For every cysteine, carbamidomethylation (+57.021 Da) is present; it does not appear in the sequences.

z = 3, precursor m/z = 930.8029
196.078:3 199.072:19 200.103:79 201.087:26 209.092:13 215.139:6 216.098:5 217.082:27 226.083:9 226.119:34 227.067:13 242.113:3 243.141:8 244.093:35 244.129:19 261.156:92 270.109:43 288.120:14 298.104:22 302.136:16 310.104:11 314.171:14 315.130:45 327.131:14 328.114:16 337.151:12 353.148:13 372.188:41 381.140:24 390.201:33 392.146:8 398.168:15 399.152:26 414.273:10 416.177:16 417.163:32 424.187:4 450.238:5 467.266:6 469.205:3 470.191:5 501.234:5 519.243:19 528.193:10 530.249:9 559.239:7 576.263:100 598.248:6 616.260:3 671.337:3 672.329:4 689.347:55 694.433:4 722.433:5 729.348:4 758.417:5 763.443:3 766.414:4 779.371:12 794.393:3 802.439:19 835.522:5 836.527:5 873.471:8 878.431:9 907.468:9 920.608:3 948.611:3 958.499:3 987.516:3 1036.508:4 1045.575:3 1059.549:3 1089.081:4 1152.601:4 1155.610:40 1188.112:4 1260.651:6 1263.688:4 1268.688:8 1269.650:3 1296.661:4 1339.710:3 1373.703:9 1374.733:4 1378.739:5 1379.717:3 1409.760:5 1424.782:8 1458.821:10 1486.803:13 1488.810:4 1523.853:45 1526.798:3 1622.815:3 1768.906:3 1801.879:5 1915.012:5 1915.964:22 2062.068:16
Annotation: 261.156 (y2); 390.201 (y3); 519.243 (y4); 576.263 (y5); 689.347 (y6); 802.439 (y7); 873.471 (y8); 987.516 (y9); 1155.610 (y11); 1268.688 (y12); 1424.782 (y13); 1523.853 (y14); 1915.012 (y17); 2062.068 (y18); 1152.601 (y20^2); 1188.112 (y21^2); 200.103 (b2); 315.130 (b3); 416.177 (b4); 616.260 (b6); 729.348 (b7); 244.129 (y2-17); 372.188 (y3-18); 501.234 (y4-18); 559.239 (y5-17); 671.337 (y6-18); 672.329 (y6-17); 298.104 (b3-17); 398.168 (b4-18); 399.152 (b4-17); 469.205 (b5-18); 470.191 (b5-17); 598.248 (b6-18); 199.072 (internal DT-18); 201.087 (internal AE); 216.098 (internal QD-28); 217.082 (internal DT); 244.093 (internal QD); 270.109 (internal DTA-18); 288.120 (internal DTA); 302.136 (internal TAE); 314.171 (internal AEL); 392.146 (internal FED); 417.163 (internal DTAE); 424.187 (internal FFE); 467.266 (internal PANAL)
Candidates, best first:
1. AQDTAELFFEDVRLPANALLGEENK, probability 99%
Modifications: none
Calculated mass: 2789.3872 Da
Precursor mass error: -0.1 ppm
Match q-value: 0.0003
Protein match: Long-chain specific acyl-CoA dehydrogenase, mitochondrial (Acadl, P51174)
Precursor neutral mass: 2789.387 Da
Residues whose order the peaks leave open: A1-Q2, F9-D11, P15-A16, N24-K25

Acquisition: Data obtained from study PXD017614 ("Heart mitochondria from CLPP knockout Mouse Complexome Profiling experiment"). The sample is from Mus musculus. Conditions of this sample: material: heart mitochondria; extract: digitonin, BN-PAGE gel slices. Protein cleavage by trypsin. Mass spectrometer used: Q Exactive. Fragment m/z values are singly charged equivalents where a charge could be assigned, and as recorded otherwise.